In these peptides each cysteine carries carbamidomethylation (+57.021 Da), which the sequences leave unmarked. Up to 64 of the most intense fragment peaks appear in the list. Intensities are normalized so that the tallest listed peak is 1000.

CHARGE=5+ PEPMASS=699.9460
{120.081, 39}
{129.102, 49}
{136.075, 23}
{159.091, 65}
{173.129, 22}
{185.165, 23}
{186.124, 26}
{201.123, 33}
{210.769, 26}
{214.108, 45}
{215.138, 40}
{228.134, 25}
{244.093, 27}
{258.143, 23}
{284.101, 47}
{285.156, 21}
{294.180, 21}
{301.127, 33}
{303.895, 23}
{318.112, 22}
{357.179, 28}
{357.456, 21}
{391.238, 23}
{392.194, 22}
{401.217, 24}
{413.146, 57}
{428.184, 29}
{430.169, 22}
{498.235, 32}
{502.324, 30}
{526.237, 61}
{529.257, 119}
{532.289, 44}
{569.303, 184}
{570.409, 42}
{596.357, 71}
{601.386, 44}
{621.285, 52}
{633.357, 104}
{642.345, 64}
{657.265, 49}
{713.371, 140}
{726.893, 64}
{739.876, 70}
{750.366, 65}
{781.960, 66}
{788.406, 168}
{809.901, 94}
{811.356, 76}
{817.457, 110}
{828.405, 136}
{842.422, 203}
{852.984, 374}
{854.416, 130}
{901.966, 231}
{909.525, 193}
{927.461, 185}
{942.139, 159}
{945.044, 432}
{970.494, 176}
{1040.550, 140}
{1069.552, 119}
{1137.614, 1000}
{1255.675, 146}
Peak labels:
y3+ +NMK	392.194
y4+ +H	529.257
y5+ +I	642.345
y6+ +A	713.371
y7+ +D	828.405
y8+ +V	927.461
y9+ +L	1040.550
y10+ +P	1137.614
y10++	569.303
y11++ +K	633.357
y13++ +YF	788.406
y18++	1069.552
b2+ +WN	301.127
b3+ +E	430.169
y1-H2O+	129.102
y7-NH3+	811.356
b2-NH3+	284.101
b3-NH3+	413.146
b4-NH3+	526.237
b5-NH3+	657.265
internal-GK	186.124
internal-NE	244.093
internal-MAD	318.112
immonium F	120.081
immonium Y	136.075
immonium W	159.091
Top hit: WNEIMADIEAGKFGDKDYFKPLVDAIHNMK [90%]
Elemental formula: C159H239N39O46S2 | Calculated mass: 3494.7003 Da | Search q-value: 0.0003 | From protein: Alpha-1,4 glucan phosphorylase (PPAR00522_LOCUS10682, A0A7S0V133) | Protein positions: 781-810 | Neutral mass: 3494.694 Da | Order not shown by the fragments: W1-N2, I4-K12, F13-D17, Y18-F19, N28-K30

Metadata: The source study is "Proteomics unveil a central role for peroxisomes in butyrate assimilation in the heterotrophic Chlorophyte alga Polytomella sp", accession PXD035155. Sample origin: Polytomella sp. SAG 198.80. The sample: strain: SAG 198.80; material: cells; medium: HBP medium with butyrate (1 gC/L); time: exponential growth phase. Digestion protease: trypsin. The mass spectrometer used for acquisition was Q Exactive HF.